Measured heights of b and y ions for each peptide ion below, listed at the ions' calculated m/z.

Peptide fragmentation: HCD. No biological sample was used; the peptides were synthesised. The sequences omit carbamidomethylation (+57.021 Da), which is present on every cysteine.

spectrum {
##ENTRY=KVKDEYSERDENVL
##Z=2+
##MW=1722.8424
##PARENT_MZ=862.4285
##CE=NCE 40
* 132.102 (int. 15) y1
* 228.171 (int. 69) b2
* 231.170 (int. 15) y2
* 356.266 (int. 23) b3
* 471.293 (int. 15) b4
* 690.326 (int. 15) b11^2
* 745.384 (int. 54) y6
* 747.347 (int. 38) b12^2
* 748.847 (int. 15) y12^2
* 798.381 (int. 15) y13^2
* 874.427 (int. 23) y7
* 961.458 (int. 77) y8
* 1124.522 (int. 100) y9
* 1253.564 (int. 85) y10
* 1368.591 (int. 77) y11
* 1496.686 (int. 23) y12
}

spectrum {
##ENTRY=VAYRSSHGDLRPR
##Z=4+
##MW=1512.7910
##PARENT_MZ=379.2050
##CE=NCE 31
* 171.113 (int. 2) b2
* 175.119 (int. 3) y1
* 271.182 (int. 100) y4^2
* 272.172 (int. 7) y2
* 357.206 (int. 2) y6^2
* 425.736 (int. 2) y7^2
* 448.569 (int. 17) y11^3
* 469.252 (int. 1) y8^2
* 472.248 (int. 63) y12^3
* 487.228 (int. 3) b9^2
* 512.768 (int. 5) y9^2
* 541.357 (int. 1) y4
* 664.341 (int. 2) b6
}

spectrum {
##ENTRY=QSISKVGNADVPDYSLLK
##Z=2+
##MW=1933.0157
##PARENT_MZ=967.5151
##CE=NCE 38
* 147.113 (int. 30) y1
* 216.098 (int. 37) b2
* 260.197 (int. 42) y2
* 329.182 (int. 22) b3
* 373.281 (int. 14) y3
* 416.214 (int. 5) b4
* 460.313 (int. 26) y4
* 623.376 (int. 37) y5
* 643.377 (int. 4) b6
* 759.912 (int. 3) y14^2
* 835.456 (int. 100) y7
* 934.524 (int. 24) y8
* 1000.506 (int. 3) b10
* 1049.551 (int. 8) y9
* 1099.574 (int. 4) b11
* 1120.589 (int. 4) y10
* 1291.653 (int. 23) y12
* 1390.721 (int. 9) y13
}

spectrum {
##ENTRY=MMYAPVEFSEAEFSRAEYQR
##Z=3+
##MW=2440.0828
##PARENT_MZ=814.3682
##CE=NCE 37
* 175.119 (int. 23) y1
* 263.088 (int. 61) b2
* 303.178 (int. 5) y2
* 426.152 (int. 31) b3
* 455.230 (int. 3) y7^2
* 466.241 (int. 16) y3
* 528.765 (int. 12) y8^2
* 595.283 (int. 4) y4
* 628.805 (int. 18) y10^2
* 666.321 (int. 12) y5
* 736.842 (int. 12) y12^2
* 810.376 (int. 35) y13^2
* 874.897 (int. 33) y14^2
* 924.432 (int. 16) y15^2
* 972.958 (int. 100) y16^2
* 1008.477 (int. 25) y17^2
* 1090.008 (int. 33) y18^2
* 1155.528 (int. 7) y19^2
}

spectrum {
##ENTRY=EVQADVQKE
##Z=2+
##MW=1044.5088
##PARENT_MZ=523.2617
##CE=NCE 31
* 148.060 (int. 100) y1
* 229.118 (int. 24) b2
* 276.155 (int. 82) y2
* 357.177 (int. 9) b3
* 404.214 (int. 33) y3
* 409.206 (int. 11) y7^2
* 503.282 (int. 27) y4
* 618.309 (int. 42) y5
* 689.346 (int. 85) y6
* 817.405 (int. 47) y7
}

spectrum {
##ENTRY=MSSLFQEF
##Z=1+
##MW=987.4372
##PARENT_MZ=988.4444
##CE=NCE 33
* 166.086 (int. 100) y1
* 219.080 (int. 29) b2
* 295.129 (int. 12) y2
* 306.112 (int. 79) b3
* 419.196 (int. 42) b4
* 423.187 (int. 31) y3
* 566.264 (int. 17) b5
* 570.256 (int. 12) y4
* 694.323 (int. 19) b6
* 823.365 (int. 8) b7
}

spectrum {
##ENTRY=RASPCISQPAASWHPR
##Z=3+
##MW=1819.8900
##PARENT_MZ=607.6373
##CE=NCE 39
* 158.092 (int. 12) b3^2
* 175.119 (int. 56) y1
* 228.146 (int. 6) b2
* 272.172 (int. 44) y2
* 315.178 (int. 20) b3
* 386.692 (int. 11) b7^2
* 409.231 (int. 10) y3
* 461.238 (int. 5) y8^2
* 525.267 (int. 4) y9^2
* 572.261 (int. 100) b5
* 595.310 (int. 12) y4
* 682.342 (int. 30) y5
* 685.345 (int. 20) b6
* 753.379 (int. 42) y6
* 772.377 (int. 23) b7
* 824.416 (int. 29) y7
* 900.436 (int. 29) b8
* 921.469 (int. 97) y8
* 1049.528 (int. 5) y9
* 1136.560 (int. 5) y10
}

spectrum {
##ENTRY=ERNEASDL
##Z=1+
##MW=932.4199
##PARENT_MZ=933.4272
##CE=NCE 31
* 286.151 (int. 10) b2
* 400.194 (int. 5) b3
* 529.237 (int. 15) b4
* 600.274 (int. 5) b5
* 802.333 (int. 100) b7
* 804.385 (int. 34) y7
}